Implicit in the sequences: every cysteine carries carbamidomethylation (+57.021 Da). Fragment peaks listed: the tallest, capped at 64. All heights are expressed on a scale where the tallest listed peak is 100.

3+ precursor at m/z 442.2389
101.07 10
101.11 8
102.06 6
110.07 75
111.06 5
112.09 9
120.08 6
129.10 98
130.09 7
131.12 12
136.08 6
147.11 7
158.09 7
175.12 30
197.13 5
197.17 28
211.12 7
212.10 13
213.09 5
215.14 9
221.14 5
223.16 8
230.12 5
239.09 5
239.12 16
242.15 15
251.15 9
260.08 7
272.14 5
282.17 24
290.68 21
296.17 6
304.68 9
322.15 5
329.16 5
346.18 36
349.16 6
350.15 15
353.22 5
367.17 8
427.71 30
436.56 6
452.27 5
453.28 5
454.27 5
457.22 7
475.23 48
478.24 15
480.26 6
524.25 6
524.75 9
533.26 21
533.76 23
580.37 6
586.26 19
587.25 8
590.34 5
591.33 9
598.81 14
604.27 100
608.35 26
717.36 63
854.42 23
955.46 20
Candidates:
  KIQTHIEEGNR | 99%
Molecular formula: C55H93N19O19
Mass error: +4.0 ppm
Intensity explained: 70%
Bonds covered: 8 of 10
Measured neutral mass: 1323.695 Da
Labelled peaks:
101.07,imm Q
101.11,a_1
102.06,imm E
110.07,imm H
112.09,imm R-NH3
158.09,y_1-NH3
175.12,y_1
211.12,internal-TH-CO
212.10,internal-QT-H2O
223.16,internal-HI-CO
230.12,internal-QT
239.12,internal-TH
242.15,internal-IQ
251.15,internal-HI
272.14,y_2-NH3
296.17,b_5-NH3++
304.68,b_5++
329.16,y_3-NH3
346.18,y_3
349.16,internal-QTH-H2O
353.22,b_3-NH3
367.17,internal-QTH
427.71,y_7++
436.56,parent-NH3+++
453.28,b_4-H2O
454.27,b_4-NH3
457.22,y_4-H2O
475.23,y_4
478.24,y_8++
480.26,internal-IQTH
533.26,y_9-H2O++
533.76,y_9-NH3++
586.26,y_5-H2O
591.33,b_5-NH3
598.81,y_10++
604.27,y_5
608.35,b_5
717.36,y_6
854.42,y_7
955.46,y_8

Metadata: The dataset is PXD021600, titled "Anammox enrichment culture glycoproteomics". The study's record names Candidatus Kuenenia stuttgartensis and Candidatus Brocadia sapporoensis. The sample: material: enrichment culture biomass. Proteins were proteolysed with trypsin. Instrument: Q Exactive (fragmentation by HCD).